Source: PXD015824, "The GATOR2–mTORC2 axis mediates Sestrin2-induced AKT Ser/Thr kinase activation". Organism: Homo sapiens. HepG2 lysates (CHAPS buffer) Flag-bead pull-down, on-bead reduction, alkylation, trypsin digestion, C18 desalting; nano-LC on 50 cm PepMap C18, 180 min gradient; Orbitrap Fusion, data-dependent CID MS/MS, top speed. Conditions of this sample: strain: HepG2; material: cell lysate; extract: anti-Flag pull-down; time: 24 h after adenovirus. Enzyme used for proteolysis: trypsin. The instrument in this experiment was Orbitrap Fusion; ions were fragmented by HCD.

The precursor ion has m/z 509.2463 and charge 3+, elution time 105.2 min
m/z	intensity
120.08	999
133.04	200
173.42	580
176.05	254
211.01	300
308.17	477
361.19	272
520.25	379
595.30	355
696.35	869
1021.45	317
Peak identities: 361.19 = y2, 595.30 = y4, 696.35 = y5, 308.17 = b3, 520.25 = b5, 120.08 = immonium F
Peptide matches: {"GLHPDYFTSFWR": "90%"}
PTMs: none; Calculated mass: 1524.7150 Da; Share of listed intensity explained: 67%; Peptide ends: one end was not made by the enzyme